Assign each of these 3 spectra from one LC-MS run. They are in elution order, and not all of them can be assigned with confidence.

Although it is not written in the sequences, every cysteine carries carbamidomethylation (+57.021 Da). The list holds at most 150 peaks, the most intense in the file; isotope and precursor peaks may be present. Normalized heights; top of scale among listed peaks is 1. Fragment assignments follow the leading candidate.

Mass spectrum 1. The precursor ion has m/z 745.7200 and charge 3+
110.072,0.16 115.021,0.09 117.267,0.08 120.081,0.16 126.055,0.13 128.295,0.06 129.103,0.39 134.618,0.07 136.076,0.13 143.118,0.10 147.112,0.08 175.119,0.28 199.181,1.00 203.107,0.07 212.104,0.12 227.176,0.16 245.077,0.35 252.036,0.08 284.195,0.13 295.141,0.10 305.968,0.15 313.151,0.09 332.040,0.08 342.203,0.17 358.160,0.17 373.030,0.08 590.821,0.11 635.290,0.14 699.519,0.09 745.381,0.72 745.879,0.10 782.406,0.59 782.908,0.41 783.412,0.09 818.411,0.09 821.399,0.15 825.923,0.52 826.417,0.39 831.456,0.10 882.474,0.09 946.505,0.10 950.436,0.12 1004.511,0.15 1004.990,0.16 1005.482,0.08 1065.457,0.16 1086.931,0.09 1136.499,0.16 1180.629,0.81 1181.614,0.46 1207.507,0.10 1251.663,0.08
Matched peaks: 175.119 -> y1 +R, 818.411 -> y6, 946.505 -> y7 +K, 1180.629 -> y9 +PH, 590.821 -> y9²⁺, 1251.663 -> y10 +A, 782.406 -> y13²⁺ +PNT, 825.923 -> y14²⁺ +S, 1004.511 -> y17²⁺ +DEL, 227.176 -> b2 +LL, 342.203 -> b3 +D, 199.181 -> a2, 212.104 -> internal PN, 245.077 -> internal DE, 295.141 -> internal PNT-H2O, 313.151 -> internal PNT, 358.160 -> internal LDE, 110.072 -> imm H, 120.081 -> imm F, 136.076 -> imm Y, 782.908 -> y13²⁺ M+1, 783.412 -> y13²⁺ M+2, 826.417 -> y14²⁺ M+1
Match: LLDELSPNTAPHKYYIGFR at M+1
How sure: 99%

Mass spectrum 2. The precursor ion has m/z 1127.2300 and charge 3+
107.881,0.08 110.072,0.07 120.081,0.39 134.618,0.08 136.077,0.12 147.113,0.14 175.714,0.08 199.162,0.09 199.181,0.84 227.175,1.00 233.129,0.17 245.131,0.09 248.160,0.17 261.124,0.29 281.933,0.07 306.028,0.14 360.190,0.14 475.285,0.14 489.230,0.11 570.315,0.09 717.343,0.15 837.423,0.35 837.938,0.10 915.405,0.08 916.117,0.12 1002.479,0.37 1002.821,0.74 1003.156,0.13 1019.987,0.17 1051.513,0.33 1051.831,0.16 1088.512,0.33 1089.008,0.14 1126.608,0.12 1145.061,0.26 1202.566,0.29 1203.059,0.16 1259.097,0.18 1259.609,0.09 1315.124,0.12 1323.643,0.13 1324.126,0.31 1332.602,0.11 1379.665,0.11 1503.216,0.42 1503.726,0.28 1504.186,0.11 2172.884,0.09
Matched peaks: 147.113 -> y1 +K, 248.160 -> y2 +T, 475.285 -> y4 +QV, 837.423 -> y15²⁺, 1019.987 -> y18²⁺ +SYD, 1088.512 -> y19²⁺ +H, 1145.061 -> y20²⁺ +L, 1202.566 -> y21²⁺ +D, 1259.097 -> y22²⁺ +L, 1323.643 -> y23²⁺ +E, 1503.216 -> y26²⁺ +PYV, 1002.479 -> y26³⁺, 1051.513 -> y27³⁺ +F, 227.175 -> b2 +LI, 1315.124 -> y23-NH3²⁺, 199.181 -> a2, 233.129 -> internal PY-CO, 261.124 -> internal PY, 360.190 -> internal PYV, 489.230 -> internal PYVE, 717.343 -> internal PYVELD, 110.072 -> imm H, 120.081 -> imm F, 136.077 -> imm Y, 1002.821 -> y26³⁺ M+1, 1003.156 -> y26³⁺ M+2, 1089.008 -> y19²⁺ M+1, 1203.059 -> y21²⁺ M+1, 1259.609 -> y22²⁺ M+1, 1503.726 -> y26²⁺ M+1
Match: LIFPYVELDLHSYDLGIENRDATNDQVTK at M+1
How sure: 90%

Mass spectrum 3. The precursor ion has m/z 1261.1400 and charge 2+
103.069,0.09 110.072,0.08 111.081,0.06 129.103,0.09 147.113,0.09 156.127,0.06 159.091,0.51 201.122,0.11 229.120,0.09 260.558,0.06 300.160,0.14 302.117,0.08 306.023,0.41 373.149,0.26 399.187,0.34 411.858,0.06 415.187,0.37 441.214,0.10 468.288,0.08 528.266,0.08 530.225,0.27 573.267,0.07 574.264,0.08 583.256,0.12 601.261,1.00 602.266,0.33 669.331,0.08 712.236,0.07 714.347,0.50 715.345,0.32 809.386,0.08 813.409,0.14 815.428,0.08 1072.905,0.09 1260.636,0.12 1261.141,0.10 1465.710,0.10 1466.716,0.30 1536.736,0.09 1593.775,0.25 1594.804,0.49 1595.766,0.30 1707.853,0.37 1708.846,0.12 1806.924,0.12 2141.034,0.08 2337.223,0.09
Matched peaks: 147.113 -> y1 +K, 468.288 -> y4 +HLA, 1465.710 -> y13, 1536.736 -> y14 +A, 1593.775 -> y15 +G, 229.120 -> b2 +DL, 530.225 -> b4 +WD, 601.261 -> b5 +A, 714.347 -> b6 +I, 813.409 -> b7 +V, 129.103 -> y1-H2O, 583.256 -> b5-H2O, 201.122 -> a2, 573.267 -> a5, 373.149 -> internal WDA, 110.072 -> imm H, 159.091 -> imm W, 602.266 -> b5 M+1, 715.345 -> b6 M+1, 1466.716 -> y13 M+1
Match: DLWDAIVIGAGIQGCFTAYHLAK at M+2
How sure: 65%
Other contenders: DLWDAIVIGAGIQ[+0.9840]GCFTAYHLAK at M+1 (25%)

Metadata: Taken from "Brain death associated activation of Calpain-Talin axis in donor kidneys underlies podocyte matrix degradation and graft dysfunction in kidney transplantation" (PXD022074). Sample species: Homo sapiens. The sample: run type: fraction series; material: kidney cortex biopsy, pooled; fraction: gel slice 15. Protein digestion was performed with trypsin. Data acquired on Q Exactive HF.